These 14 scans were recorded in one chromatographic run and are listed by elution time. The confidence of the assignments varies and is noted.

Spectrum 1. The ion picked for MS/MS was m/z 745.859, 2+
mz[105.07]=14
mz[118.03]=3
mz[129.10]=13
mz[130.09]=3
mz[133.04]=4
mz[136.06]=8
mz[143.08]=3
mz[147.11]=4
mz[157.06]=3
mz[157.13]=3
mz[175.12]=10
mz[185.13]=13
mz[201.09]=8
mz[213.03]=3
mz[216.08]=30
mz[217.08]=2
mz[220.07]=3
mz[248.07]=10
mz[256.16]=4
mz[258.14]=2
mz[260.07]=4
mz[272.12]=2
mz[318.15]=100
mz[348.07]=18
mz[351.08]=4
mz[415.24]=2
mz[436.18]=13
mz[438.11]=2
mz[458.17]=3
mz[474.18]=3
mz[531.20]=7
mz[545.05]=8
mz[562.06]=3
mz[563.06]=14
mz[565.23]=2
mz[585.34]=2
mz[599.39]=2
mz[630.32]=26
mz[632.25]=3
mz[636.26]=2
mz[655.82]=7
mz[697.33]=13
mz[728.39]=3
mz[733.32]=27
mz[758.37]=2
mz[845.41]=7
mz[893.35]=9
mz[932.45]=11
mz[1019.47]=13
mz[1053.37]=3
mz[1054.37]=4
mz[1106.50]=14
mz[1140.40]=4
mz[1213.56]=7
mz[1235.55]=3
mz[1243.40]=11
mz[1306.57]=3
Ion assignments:
175.12  y1 +R
630.32  y5
758.37  y6 +Q
845.41  y7 +S
932.45  y8 +S
1019.47  y9 +S
1106.50  y10 +S
1235.55  y11 +E
1306.57  y12 +A
185.13  b2 +LA
256.16  b3 +A
157.13  a2
272.12  int(AAE)
Peptide: LAAESSSSQPTQQ(deam)R
Match confidence: possible
Next best: LAAESSSSQPTQ(deam)QR, possible
The fragments leave the site open.

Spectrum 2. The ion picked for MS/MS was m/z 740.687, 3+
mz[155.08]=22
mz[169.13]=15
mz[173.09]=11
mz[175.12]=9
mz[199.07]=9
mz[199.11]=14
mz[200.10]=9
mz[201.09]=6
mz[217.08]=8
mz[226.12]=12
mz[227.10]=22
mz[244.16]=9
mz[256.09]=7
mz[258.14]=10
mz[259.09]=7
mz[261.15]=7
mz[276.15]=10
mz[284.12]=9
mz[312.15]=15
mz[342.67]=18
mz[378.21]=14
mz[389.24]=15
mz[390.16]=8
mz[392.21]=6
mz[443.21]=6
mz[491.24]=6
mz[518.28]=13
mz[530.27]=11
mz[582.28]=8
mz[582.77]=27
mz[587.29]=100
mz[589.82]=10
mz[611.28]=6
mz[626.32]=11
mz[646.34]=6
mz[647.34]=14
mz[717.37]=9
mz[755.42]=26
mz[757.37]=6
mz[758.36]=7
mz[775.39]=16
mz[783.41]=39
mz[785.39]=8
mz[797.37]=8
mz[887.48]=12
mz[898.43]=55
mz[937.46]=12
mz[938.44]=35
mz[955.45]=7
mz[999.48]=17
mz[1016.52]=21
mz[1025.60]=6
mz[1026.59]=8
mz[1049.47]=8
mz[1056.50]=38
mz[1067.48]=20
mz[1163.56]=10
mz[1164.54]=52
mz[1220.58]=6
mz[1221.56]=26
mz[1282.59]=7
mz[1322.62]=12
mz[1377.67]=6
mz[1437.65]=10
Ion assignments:
276.15  y2 +EK
389.24  y3 +L
518.28  y4 +E
646.34  y5 +Q
775.39  y6 +Q(deam)
938.44  y7 +Y
1067.48  y8 +E
1164.54  y9 +P
582.77  y9 2+
1221.56  y10 +G
611.28  y10 2+
1322.62  y11 +T
1437.65  y12 +D
530.27  b5
587.29  b6 +G
342.67  b7 2+ +P
783.41  b8 +V
392.21  b8 2+
898.43  b9 +D
999.48  b10 +T
1056.50  b11 +G
1282.59  b13 +PE
258.14  y2-H2O
757.37  y6-H2O
758.36  y6-NH3
1049.47  y8-H2O
491.24  b10-H2O 2+
755.42  a8
155.08  int(GP)
199.07  int(DT-H2O)
199.11  int(PE-CO)
217.08  int(DT)
227.10  int(PE)
284.12  int(GPE)
312.15  int(PVD)
390.16  int(PEY)
Peptide: RQTSGGPVDTGPEYQ(deam)QELEK
Match confidence: possible
Next best: RQTSGGPVDTGPEYQQ(deam)ELEK, possible
The fragments leave the site open.

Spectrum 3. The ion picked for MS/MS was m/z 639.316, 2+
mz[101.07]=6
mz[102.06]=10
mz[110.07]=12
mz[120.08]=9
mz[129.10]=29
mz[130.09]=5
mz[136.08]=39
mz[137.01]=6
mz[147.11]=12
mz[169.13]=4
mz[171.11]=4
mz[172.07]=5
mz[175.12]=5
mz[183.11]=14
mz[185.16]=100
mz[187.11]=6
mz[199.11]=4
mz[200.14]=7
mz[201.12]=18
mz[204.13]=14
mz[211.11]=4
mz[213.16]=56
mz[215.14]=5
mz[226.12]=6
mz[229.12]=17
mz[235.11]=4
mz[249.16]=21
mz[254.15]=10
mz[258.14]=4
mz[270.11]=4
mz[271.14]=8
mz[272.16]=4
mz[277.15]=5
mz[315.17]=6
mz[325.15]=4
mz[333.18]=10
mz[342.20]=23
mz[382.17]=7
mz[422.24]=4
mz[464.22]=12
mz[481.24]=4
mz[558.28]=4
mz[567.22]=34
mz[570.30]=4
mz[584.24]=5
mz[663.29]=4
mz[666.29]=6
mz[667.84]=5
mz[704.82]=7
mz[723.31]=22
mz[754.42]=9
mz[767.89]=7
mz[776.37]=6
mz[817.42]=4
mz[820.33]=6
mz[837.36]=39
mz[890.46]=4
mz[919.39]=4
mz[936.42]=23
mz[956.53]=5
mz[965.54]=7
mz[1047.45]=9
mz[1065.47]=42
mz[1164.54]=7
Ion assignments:
147.11  y1 +K
204.13  y2 +G
333.18  y3 +E
464.22  y4 +M
567.22  y5 +C
666.29  y6 +V
723.31  y7 +G
837.36  y8 +N
936.42  y9 +V
1065.47  y10 +E
1164.54  y11 +V
213.16  b2 +IV
342.20  b3 +E
129.10  y1-H2O
130.09  y1-NH3
187.11  y2-NH3
315.17  y3-H2O
820.33  y8-NH3
1047.45  y10-H2O
185.16  a2
172.07  int(NG)
201.12  int(VE-CO)
211.11  int(VE-H2O)
229.12  int(VE)
271.14  int(VNG)
102.06  Imm-E
Peptide: IVEVNGVCMEGK
Match confidence: confident

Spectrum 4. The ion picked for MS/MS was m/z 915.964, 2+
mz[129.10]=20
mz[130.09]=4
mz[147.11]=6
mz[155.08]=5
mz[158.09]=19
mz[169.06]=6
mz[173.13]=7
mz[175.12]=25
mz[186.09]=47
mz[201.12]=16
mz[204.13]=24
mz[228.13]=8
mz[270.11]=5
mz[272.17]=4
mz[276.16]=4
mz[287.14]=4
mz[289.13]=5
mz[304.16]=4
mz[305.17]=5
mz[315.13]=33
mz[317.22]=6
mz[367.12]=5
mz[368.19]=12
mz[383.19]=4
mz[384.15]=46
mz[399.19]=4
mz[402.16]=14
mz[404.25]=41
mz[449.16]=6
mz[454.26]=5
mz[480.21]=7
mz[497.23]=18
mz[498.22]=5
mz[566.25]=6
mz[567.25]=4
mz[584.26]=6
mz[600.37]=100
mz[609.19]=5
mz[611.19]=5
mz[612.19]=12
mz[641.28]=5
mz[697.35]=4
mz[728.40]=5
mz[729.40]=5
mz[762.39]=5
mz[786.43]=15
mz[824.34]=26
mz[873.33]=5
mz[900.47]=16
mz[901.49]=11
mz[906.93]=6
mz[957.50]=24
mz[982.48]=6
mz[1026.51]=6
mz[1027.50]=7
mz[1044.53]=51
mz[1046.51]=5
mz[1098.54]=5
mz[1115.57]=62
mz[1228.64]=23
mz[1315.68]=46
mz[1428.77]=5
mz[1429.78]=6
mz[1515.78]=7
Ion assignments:
147.11  y1 +K
204.13  y2 +G
317.22  y3 +L
404.25  y4 +S
600.37  y6 +PV
786.43  y8 +GE
900.47  y9 +N
957.50  y10 +G
1044.53  y11 +S
1115.57  y12 +A
1228.64  y13 +L
1315.68  y14 +S
1428.77  y15 +I
1515.78  y16 +S
186.09  b2 +NA
315.13  b3 +E
402.16  b4 +S
129.10  y1-H2O
130.09  y1-NH3
1026.51  y11-H2O
1027.50  y11-NH3
1098.54  y12-NH3
169.06  b2-NH3
384.15  b4-H2O
497.23  b5-H2O
498.22  b5-NH3
584.26  b6-H2O
697.35  b7-H2O
158.09  a2
173.13  int(SI-CO)
201.12  int(SI)
454.26  int(PVSLG)
1429.78  y15 isotope
Peptide: NAESISLASGNGEPVSLGK isolated at M+1
Match confidence: confident

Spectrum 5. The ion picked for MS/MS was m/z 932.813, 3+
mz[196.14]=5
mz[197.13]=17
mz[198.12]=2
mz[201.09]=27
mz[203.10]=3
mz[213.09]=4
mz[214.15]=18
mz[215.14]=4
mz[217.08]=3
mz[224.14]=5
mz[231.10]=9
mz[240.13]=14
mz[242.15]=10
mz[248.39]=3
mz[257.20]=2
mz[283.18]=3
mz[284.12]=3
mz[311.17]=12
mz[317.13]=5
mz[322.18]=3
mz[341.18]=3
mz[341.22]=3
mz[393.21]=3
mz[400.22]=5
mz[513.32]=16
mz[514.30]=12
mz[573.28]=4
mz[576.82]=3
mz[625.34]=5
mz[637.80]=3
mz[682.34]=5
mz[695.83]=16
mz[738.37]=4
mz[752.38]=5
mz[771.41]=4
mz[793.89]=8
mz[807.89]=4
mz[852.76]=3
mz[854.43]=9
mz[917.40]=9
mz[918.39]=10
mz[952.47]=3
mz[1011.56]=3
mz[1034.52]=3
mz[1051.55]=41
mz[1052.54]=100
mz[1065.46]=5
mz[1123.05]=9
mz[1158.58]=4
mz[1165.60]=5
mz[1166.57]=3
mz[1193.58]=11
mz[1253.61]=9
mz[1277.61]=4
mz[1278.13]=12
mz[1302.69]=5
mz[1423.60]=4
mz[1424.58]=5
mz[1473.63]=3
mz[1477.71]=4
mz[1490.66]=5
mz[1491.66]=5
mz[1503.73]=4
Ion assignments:
400.22  y3 +PQR
513.32  y4 +L
854.43  y7 +PQ(deam)D
1052.54  y9 +PT
1165.60  y10 +I
1302.69  y11 +H
1123.05  y20 2+
1158.58  y21 2+ +A
1278.13  y24 2+ +PAA
242.15  b2 +QL
1034.52  y9-H2O
224.14  b2-H2O
322.18  b3-NH3
393.21  b4-NH3
1477.71  b15-NH3
807.89  b16-NH3 2+
214.15  a2
203.10  int(TE-CO)
213.09  int(PD)
231.10  int(TE)
240.13  int(PAA)
284.12  int(APD)
311.17  int(PAAA)
341.18  int(PDK)
Peptide: QLPAAAPDKTEVTGDHIPTPQ(deam)DLPQR
Match confidence: likely
Next best: QLPAAAPDKTEVTGDHIPTPQDLPQ(deam)R, unlikely
The fragments leave the site open.

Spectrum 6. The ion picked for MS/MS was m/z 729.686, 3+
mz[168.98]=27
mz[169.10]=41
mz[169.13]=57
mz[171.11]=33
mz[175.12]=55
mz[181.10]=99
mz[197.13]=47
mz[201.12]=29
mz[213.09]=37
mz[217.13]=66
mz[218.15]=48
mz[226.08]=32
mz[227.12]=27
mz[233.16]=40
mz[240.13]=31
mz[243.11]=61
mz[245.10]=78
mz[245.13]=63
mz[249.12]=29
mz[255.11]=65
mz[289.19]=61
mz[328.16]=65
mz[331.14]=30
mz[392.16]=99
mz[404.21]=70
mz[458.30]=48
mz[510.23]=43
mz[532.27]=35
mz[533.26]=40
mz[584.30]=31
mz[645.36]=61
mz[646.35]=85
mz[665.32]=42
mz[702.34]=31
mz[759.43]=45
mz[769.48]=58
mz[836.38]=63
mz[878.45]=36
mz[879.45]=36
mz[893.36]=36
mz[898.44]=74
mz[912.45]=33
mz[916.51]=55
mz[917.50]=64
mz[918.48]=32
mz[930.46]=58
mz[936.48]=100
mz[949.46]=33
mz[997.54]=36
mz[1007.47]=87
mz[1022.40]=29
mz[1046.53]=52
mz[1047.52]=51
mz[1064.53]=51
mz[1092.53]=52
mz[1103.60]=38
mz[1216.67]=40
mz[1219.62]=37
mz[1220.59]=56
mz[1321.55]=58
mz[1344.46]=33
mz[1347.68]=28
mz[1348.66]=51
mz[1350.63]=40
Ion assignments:
218.15  y2 +AK
289.19  y3 +A
404.21  y4 +D
533.26  y5 +Q(deam)
646.35  y6 +L
759.43  y7 +L
917.50  y9 +GT
1046.53  y10 +E
1220.59  y12 +SS
1348.66  y14 +GA
898.44  y18 2+
245.10  b2 +M(ox)P
392.16  b3 +F
702.34  b6 +PVN
201.12  y2-NH3
181.10  b2-CH4SO
328.16  b3-CH4SO
Peptide: M(ox)PFPVNHGASSEGTLLQ(deam)DAAK
Match confidence: probable
Next best: MP(ox)FPVNHGASSEGTLLQ(deam)DAAK, unlikely
The fragments leave the site open.

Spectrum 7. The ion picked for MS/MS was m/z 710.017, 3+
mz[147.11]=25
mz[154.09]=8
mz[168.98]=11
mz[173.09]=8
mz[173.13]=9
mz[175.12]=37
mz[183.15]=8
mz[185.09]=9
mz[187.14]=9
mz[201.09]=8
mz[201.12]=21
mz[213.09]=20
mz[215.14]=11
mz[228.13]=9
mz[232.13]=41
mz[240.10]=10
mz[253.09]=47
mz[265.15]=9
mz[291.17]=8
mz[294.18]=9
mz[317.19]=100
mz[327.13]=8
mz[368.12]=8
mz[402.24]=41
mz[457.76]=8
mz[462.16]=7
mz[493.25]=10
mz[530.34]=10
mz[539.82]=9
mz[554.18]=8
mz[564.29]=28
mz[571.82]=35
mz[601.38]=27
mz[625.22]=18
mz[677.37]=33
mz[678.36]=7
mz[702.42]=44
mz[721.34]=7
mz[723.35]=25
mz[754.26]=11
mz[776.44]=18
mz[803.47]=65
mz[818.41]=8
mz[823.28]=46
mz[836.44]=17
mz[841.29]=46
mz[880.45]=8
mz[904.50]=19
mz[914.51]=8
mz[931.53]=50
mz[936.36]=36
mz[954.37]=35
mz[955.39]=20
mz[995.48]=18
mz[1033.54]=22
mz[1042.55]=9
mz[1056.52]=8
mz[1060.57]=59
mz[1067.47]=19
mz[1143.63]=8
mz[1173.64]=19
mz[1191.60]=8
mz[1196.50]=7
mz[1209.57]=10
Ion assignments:
175.12  y1 +R
530.34  y4 +LNK
601.38  y5 +A
702.42  y6 +T
803.47  y7 +T
402.24  y7 2+
931.53  y8 +Q
1060.57  y9 +E
1173.64  y10 +I
253.09  b2 +DH
368.12  b3 +D
554.18  b5 +DA
625.22  b6 +A
754.26  b7 +E
841.29  b8 +S
954.37  b9 +L
1067.47  b10 +I
1196.50  b11 +E
457.76  y8-NH3 2+
1042.55  y9-H2O
823.28  b8-H2O
936.36  b9-H2O
173.09  int(TA)
173.13  int(SL-CO)
201.09  int(AE)
201.12  int(SL)
228.13  int(LN)
Peptide: DHDDAAESLIEQTTALNKR isolated at M+1
Match confidence: confident

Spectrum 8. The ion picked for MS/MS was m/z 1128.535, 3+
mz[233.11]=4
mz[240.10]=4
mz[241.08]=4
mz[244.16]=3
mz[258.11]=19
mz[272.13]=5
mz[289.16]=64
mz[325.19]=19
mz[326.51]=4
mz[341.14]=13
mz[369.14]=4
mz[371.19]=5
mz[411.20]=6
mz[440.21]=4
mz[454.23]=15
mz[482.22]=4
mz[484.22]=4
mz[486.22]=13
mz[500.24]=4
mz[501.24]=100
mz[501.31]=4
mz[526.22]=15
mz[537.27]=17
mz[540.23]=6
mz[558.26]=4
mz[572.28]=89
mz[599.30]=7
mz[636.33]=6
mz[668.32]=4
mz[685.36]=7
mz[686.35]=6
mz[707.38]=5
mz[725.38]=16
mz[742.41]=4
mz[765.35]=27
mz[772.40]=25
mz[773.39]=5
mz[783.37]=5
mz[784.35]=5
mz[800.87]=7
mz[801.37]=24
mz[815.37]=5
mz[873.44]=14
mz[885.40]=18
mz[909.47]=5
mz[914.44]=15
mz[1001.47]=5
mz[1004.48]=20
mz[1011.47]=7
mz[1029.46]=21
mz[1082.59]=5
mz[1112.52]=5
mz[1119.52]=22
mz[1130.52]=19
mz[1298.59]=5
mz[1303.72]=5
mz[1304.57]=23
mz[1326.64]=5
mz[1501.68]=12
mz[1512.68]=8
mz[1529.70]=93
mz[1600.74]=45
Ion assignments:
289.16  y2 +NR
501.24  y4 +PD
572.28  y5 +A
685.36  y6 +I
772.40  y7 +S
873.44  y8 +T
1004.48  y9 +M
1119.52  y10 +D
1304.57  y12 +GQ
1529.70  y14 +PQ
765.35  y14 2+
1600.74  y15 +A
800.87  y15 2+
486.22  b4
599.30  b5 +L
686.35  b6 +S
801.37  b7 +D
914.44  b8 +L
1029.46  b9 +D
1130.52  b10 +T
1326.64  b12 +PV
272.13  y2-NH3
484.22  y4-NH3
1512.68  y14-NH3
668.32  b6-H2O
1011.47  b9-H2O
1112.52  b10-H2O
1001.47  a9
240.10  int(EQ-H2O)
258.11  int(EQ)
325.19  int(PVQ)
371.19  int(QQ(deam)L)
411.20  int(PQGQ)
454.23  int(PVQE)
526.22  int(PQGQD)
Peptide: VEQQ(deam)LSDLDTPVQETVAPQGQDMTSIAPDNR
Match confidence: possible
Next best: VEQ(deam)QLSDLDTPVQETVAPQGQDMTSIAPDNR, possible
The fragments leave the site open.

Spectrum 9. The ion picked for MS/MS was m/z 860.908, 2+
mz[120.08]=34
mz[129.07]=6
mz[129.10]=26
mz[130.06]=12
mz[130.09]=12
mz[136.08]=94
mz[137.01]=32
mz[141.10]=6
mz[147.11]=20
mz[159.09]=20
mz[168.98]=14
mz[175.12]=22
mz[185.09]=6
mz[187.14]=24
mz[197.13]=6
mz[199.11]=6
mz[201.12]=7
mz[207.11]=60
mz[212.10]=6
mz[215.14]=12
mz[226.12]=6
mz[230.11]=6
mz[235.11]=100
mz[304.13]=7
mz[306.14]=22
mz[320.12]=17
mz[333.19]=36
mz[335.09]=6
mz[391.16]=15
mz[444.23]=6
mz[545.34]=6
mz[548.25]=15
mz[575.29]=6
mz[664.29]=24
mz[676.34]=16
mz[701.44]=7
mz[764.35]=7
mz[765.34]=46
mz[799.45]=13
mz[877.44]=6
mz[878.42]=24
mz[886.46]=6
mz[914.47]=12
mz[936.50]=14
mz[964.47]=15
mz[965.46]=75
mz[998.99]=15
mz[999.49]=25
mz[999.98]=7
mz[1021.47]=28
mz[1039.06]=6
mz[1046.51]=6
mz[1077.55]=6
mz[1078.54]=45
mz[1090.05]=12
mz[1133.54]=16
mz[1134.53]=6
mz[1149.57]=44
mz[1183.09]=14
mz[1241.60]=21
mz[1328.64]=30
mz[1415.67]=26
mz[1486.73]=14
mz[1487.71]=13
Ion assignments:
147.11  y1 +K
333.19  y2 +W
664.29  y5 +SDQ(deam)
765.34  y6 +T
878.42  y7 +L
965.46  y8 +S
1078.54  y9 +L
1241.60  y10 +Y
1328.64  y11 +S
1415.67  y12 +S
1486.73  y13 +A
235.11  b2 +YA
306.14  b3 +A
129.10  y1-H2O
130.09  y1-NH3
207.11  a2
187.14  int(LT-CO)
197.13  int(LT-H2O)
201.12  int(LS)
212.10  int(AAS-H2O)
215.14  int(LT)
230.11  int(AAS)
136.08  Imm-Y
159.09  Imm-W
Peptide: YAASSYLSLTSDQ(deam)WK
Match confidence: probable

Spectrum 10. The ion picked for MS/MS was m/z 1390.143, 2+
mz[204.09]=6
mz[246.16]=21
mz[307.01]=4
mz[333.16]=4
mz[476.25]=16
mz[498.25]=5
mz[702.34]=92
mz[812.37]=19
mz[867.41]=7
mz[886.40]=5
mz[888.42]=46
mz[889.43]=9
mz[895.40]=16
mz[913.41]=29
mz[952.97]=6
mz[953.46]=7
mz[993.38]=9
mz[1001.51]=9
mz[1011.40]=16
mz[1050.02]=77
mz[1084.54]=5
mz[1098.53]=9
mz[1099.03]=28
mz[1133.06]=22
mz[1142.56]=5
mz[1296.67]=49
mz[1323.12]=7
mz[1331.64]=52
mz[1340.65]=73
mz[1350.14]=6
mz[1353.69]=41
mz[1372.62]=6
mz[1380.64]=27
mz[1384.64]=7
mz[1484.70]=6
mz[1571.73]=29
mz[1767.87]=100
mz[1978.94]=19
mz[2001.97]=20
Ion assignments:
246.16  y2 +AR
476.25  y4 +TE
702.34  y6 +PE
888.42  y7 +W
1001.51  y8 +L
1296.67  y11 +PPT
1353.69  y12 +G
1484.70  y13 +M
1571.73  y14 +S
1767.87  y16 +PV
952.97  y17 2+ +H
2001.97  y18 +P
1050.02  y19 2+ +P
1011.40  b9
1084.54  y9-H2O
1133.06  y21-H3PO4 2+
913.41  b9-H3PO4
993.38  b9-H2O
1384.64  b14-H3PO4
1978.94  b19-H3PO4
1340.65  precursor-H3PO4 2+
1380.64  precursor-H2O 2+
Peptide: EAQSPS(ph)PPHPVSMGPPTLWPETEAR isolated at M+1
Match confidence: probable

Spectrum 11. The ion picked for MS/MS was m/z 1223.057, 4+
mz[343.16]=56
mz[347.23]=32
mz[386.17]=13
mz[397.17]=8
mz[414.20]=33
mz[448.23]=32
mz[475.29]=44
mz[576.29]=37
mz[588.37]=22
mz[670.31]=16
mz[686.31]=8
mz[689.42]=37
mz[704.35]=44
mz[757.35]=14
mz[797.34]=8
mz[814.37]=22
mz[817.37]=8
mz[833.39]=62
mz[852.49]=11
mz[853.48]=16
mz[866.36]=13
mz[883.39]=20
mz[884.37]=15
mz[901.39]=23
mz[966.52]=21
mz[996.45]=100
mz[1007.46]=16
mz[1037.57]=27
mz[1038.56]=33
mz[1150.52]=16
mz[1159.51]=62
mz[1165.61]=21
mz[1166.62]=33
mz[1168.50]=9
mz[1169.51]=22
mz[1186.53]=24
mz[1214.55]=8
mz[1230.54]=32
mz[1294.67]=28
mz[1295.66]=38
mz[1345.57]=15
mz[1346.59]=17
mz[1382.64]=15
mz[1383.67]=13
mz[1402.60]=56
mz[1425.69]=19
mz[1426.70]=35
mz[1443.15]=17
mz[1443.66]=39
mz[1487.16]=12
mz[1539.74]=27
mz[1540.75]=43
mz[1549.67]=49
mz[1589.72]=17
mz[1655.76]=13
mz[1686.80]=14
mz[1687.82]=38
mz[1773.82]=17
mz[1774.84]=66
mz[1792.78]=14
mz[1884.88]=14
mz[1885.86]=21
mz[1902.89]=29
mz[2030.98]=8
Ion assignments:
852.49  y7
1038.56  y8 +W
833.39  b7
Peptide: VMYADRPPS(ph)HTDPVTLQYC(cam)C(cam)LTDDHQAFRPPTWAELARHR isolated at M+1
Match confidence: unlikely
Next best: VMYADRPPSHTDPVTLQY(ph)C(cam)C(cam)LTDDHQAFRPPTWAELARHR isolated at M+1, unlikely; VMYADRPPSHT(ph)DPVTLQYC(cam)C(cam)LTDDHQAFRPPTWAELARHR isolated at M+1, unlikely; VMY(ph)ADRPPSHTDPVTLQYC(cam)C(cam)LTDDHQAFRPPTWAELARHR isolated at M+1, unlikely
The fragments leave the site open.

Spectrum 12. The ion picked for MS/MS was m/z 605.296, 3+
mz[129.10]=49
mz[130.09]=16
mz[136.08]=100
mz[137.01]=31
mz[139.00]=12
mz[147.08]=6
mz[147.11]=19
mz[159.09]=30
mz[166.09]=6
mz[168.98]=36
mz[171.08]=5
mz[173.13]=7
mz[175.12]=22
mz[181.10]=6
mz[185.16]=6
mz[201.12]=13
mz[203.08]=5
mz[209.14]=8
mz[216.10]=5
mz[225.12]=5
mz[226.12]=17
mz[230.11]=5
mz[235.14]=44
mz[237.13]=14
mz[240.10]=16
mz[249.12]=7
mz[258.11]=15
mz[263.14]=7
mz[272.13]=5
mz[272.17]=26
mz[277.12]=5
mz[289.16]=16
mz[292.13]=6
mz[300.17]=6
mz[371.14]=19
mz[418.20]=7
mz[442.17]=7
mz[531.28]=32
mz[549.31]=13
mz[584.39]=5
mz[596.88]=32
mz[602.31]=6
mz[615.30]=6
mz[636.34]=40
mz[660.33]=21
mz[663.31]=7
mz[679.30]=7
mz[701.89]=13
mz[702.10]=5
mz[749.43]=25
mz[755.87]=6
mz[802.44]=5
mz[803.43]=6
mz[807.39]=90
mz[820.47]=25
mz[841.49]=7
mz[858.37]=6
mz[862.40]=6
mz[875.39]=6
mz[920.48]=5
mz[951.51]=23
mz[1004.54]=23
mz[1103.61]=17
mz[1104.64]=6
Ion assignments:
175.12  y1 +R
289.16  y2 +N
418.20  y3 +E
531.28  y4 +L
660.33  y5 +E
807.39  y6 +F
920.48  y7 +I
292.13  b2 +YQ
272.13  y2-NH3
875.39  b8-H2O
136.08  Imm-Y
Peptide: YQESLGNTIFELENR isolated at M+1
Match confidence: confident

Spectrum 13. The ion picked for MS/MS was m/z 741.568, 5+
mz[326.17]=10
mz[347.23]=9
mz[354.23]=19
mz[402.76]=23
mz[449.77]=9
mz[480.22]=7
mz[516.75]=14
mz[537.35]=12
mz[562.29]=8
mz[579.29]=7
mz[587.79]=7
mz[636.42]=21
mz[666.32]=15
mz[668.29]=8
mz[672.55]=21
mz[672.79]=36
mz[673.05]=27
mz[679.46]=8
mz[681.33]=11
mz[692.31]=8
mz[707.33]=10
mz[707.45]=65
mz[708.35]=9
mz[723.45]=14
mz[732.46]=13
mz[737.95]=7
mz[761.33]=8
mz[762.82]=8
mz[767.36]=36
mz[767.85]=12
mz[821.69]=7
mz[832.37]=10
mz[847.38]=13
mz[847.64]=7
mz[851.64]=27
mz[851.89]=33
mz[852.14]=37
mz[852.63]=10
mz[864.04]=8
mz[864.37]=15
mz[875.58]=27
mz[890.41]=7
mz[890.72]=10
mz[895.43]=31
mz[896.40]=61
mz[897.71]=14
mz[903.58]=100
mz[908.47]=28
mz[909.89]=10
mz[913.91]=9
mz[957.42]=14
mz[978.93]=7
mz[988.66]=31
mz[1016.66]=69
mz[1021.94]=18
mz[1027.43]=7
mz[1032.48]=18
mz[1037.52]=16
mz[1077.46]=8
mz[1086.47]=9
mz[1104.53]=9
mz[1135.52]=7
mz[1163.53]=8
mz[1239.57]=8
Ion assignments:
480.22  y4
579.29  y5 +V
666.32  y6 +S
767.36  y7 +T
895.43  y8 +Q
1032.48  y9 +H
516.75  y9 2+
1163.53  y10 +M
692.31  y12 2+ +GY
909.89  y16 2+
1021.94  y18 2+ +SH
1086.47  y19 2+ +Q(deam)
821.69  y21 3+ +YQ
864.37  y23 3+ +GA
537.35  b5
636.42  b6 +V
707.45  b7 +A
354.23  b7 2+
402.76  b8 2+ +P
903.58  b9 +V
1016.66  b10 +L
1104.53  b31 3+
1077.46  y19-H2O 2+
679.46  a7
875.58  a9
988.66  a10
Peptide: RPGIIVAPVLPGAYQQ(deam)SHSQGYGYMHQTSVSSMR
Match confidence: possible
Next best: RPGIIVAPVLPGAYQ(deam)QSHSQGYGYMHQTSVSSMR, unlikely; RPGIIVAPVLPGAYQQSHSQGYGYMHQTSVSSMR isolated at M+1, unlikely

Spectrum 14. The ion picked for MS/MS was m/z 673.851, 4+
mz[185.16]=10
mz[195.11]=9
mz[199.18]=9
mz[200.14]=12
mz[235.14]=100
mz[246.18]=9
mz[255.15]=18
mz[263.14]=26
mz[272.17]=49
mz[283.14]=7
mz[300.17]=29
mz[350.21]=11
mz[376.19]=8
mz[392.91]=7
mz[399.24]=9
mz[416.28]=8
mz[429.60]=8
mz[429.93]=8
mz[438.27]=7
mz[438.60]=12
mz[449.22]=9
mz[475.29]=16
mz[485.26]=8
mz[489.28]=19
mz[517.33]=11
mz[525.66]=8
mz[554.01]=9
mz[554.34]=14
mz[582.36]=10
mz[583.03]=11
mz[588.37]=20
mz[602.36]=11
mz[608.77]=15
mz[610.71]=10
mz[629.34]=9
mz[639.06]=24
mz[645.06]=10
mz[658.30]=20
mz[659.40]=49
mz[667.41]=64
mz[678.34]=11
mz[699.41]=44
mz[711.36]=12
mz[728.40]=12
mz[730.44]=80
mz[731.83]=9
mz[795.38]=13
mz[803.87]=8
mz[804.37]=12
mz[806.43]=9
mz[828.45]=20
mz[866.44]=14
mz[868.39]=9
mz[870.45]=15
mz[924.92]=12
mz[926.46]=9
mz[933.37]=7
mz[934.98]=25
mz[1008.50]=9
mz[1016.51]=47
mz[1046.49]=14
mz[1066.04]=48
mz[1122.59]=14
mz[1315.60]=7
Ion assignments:
376.19  y3 +SNR
489.28  y4 +L
602.36  y5 +I
699.41  y6 +P
350.21  y6 2+
828.45  y7 +E
1046.49  y9 +CD
806.43  y14 2+
870.45  y15 2+ +Q
934.98  y16 2+ +E
1016.51  y17 2+ +Y
1066.04  y18 2+ +V
1122.59  y19 2+ +L
263.14  b2 +YV
449.22  b3 +W
926.46  y8-NH3
866.44  b14-H2O 2+
235.14  a2
399.24  int(VWL)
Peptide: YVWLVYEQARPLKCDEPILSNR
Match confidence: confident

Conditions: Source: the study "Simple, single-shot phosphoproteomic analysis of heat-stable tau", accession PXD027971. The study's record names Macaca mulatta and Rattus norvegicus. Conditions of this sample: material: dorsolateral prefrontal cortex; time: 15.5 years of age; age group: young; extract: heat-stable fraction, total lysate (unenriched). Enzyme used for proteolysis: trypsin. Instrument of acquisition: Q Exactive.